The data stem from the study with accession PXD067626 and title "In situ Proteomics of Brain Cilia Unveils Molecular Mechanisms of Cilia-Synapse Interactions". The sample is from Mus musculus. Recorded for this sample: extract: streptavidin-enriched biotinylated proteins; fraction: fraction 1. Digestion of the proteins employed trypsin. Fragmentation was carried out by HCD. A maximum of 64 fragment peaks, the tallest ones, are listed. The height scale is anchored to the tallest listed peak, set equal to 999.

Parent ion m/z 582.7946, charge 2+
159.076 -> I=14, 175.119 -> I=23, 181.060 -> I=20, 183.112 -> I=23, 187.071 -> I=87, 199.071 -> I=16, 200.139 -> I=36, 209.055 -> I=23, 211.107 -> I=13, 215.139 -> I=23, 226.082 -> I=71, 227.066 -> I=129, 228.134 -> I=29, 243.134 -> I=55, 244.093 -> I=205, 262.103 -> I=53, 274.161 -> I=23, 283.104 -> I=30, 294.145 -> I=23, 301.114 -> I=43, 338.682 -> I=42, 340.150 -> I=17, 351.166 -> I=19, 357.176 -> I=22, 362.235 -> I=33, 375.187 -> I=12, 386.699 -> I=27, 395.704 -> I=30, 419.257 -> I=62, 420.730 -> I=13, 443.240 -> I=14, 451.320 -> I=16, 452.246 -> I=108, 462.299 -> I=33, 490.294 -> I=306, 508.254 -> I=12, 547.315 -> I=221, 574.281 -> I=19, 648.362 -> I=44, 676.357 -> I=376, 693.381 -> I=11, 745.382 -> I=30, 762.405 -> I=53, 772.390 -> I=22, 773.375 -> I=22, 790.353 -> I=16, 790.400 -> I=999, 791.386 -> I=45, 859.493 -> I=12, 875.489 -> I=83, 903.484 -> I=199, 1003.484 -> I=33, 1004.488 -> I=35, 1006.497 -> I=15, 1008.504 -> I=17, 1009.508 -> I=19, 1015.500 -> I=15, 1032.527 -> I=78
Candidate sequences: {"(tmtpro)-GGAGENLEN": "confident, 99%"}
Elemental formula: C41[13C]7H78N12[15N]2O19 | Theoretical neutral mass: 1163.5743 Da | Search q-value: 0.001 | Protein: Lysophospholipase D GDPD1 (Gdpd1, Q9CRY7) | Observed mass: 1163.575 Da | Specificity: one end was not made by the enzyme | Residues the ladder does not order: none
Fragment matches: 159.076 = internal GE-CO, 187.071 = internal GE, 200.139 = internal NL-CO, 215.139 = internal LE-CO, 228.134 = internal NL, 243.134 = internal LE, 244.093 = y2-H2O, 262.103 = y2, 283.104 = internal GEN-H2O, 301.114 = internal GEN, 357.176 = y3-H2O, 362.235 = b1, 375.187 = y3, 419.257 = b2, 462.299 = a3, 490.294 = b3, 547.315 = b4, 574.281 = prec-NH3++, 648.362 = a5, 676.357 = b5, 762.405 = a6, 772.390 = b6-H2O, 773.375 = b6-NH3, 790.400 = b6, 875.489 = a7, 903.484 = b7, 1015.500 = b8-NH3, 1032.527 = b8